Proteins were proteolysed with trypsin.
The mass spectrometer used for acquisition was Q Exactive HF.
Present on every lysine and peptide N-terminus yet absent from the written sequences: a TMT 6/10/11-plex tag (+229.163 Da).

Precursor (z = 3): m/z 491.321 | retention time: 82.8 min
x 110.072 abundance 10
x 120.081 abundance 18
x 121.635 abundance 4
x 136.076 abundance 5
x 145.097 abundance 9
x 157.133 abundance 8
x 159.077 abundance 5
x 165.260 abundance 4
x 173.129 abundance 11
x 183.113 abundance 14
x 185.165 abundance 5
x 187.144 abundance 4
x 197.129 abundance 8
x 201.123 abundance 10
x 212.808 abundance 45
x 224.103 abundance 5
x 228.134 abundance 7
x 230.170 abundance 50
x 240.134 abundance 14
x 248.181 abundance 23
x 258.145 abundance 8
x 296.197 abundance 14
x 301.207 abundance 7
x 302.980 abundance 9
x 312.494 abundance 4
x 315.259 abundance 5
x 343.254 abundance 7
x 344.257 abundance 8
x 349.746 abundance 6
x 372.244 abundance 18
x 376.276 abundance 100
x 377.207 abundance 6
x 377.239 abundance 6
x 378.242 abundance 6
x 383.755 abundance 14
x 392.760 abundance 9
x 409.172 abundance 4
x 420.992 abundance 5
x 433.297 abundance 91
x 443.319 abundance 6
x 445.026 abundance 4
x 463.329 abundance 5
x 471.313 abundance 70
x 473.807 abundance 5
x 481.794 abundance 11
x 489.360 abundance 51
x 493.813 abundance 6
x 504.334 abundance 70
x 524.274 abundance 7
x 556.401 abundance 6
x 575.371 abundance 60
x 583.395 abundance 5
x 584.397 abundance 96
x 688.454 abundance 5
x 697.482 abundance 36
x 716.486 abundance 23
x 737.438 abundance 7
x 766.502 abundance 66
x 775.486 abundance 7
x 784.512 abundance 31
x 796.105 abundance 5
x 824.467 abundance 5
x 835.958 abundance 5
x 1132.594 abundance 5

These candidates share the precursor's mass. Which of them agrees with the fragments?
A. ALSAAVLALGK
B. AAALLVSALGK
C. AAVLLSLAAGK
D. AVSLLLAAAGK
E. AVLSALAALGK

Answer: C, AAVLLSLAAGK. For the b and y ions, the match counts are 3 for A, 4 for B, 12 for C, 5 for D and 5 for E.

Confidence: 99%
Fragment annotation: 376.28 = y1 | 433.30 = y2 | 504.33 = y3 | 575.37 = y4 | 688.45 = y5 | 775.49 = y6 | 301.21 = b1 | 372.24 = b2 | 471.31 = b3 | 584.40 = b4 | 697.48 = b5 | 784.51 = b6 | 766.50 = b6-18 | 443.32 = a3 | 556.40 = a4 | 173.13 = internal LS-28 | 183.11 = internal LS-18 | 201.12 = internal LS | 230.17 = tag ion